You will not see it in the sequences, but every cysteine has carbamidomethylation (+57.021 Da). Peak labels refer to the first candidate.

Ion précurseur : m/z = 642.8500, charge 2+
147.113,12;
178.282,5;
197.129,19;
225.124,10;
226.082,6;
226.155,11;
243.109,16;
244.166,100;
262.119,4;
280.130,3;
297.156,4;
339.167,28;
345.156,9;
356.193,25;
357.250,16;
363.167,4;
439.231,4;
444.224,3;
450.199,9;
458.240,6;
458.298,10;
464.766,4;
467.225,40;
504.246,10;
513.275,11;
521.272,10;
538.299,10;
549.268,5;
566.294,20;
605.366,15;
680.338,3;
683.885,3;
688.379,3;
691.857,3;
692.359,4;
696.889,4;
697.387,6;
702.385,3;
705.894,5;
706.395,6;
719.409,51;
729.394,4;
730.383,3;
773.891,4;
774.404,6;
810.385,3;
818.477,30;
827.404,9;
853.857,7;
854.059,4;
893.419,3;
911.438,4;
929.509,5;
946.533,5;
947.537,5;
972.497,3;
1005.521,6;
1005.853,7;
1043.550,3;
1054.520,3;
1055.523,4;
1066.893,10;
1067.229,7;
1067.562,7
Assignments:
147.113: y1
244.166: y2
357.250: y3
458.298: y4
605.366: y5
719.409: y6
818.477: y7
946.533: y8
225.124: b2
339.167: b3
467.225: b4
566.294: b5
680.338: b6
827.404: b7
226.155: y2-H2O
702.385: y6-NH3
929.509: y8-NH3
464.766: y8-H2O(2+)
1043.550: y9-NH3
450.199: b4-NH3
549.268: b5-NH3
810.385: b7-NH3
197.129: a2
439.231: a4
538.299: a5
243.109: int NQ
262.119: int NF
345.156: int NFT-H2O
356.193: int LNQ
363.167: int NFT
947.537: y8 isotope
Match: [-17.0265]-QLNQVNFTLPK (99%)
Modifications: cyclisation to pyroglutamate on the N-terminus; Monoisotopic mass: 1283.6874 Da; Precursor mass error: -1.5 ppm; Explained intensity: 74%; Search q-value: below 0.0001; Source protein: Rab11 family-interacting protein 1 (RAB11FIP1, Q6WKZ4); Protein positions: 285-295; Order not fixed by the main ion series: Q1-L2

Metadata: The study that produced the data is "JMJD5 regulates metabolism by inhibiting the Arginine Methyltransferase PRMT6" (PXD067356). The study's record names Homo sapiens and Mus musculus. Experimental condition: genotype: JMJD5 catalytically dead mutant. The protease here was trypsin. Spectra were recorded on Orbitrap Fusion Lumos using HCD fragmentation.